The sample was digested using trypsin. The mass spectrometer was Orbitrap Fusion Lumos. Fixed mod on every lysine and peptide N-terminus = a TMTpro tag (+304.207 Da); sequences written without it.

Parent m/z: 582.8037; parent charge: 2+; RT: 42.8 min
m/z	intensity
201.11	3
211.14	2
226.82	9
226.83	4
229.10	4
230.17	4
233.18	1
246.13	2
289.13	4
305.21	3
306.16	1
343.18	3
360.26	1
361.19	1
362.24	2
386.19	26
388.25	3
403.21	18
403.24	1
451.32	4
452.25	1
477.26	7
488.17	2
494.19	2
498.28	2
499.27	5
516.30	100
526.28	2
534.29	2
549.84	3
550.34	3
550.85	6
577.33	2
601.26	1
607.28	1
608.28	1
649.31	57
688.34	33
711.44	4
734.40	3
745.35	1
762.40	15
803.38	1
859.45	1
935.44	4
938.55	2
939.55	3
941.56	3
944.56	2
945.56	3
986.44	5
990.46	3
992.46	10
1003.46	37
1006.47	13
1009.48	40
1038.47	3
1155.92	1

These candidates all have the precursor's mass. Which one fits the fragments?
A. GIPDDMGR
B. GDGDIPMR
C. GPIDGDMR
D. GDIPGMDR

Option B. Number of matched b and y ions: 2 for A, 11 for B, 4 for C and 4 for D.

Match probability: 0.99
Fragment assignments: 201.11 int PM-CO, 211.14 int IP, 229.10 int PM, 289.13 y2-NH3, 305.21 tag ion, 306.16 y2, 362.24 b1, 386.19 y3-NH3, 403.21 y3, 477.26 b2, 498.28 y4-H2O, 499.27 y4-NH3, 516.30 y4, 534.29 b3, 649.31 b4, 688.34 y6, 734.40 a5, 762.40 b5, 803.38 y7, 859.45 b6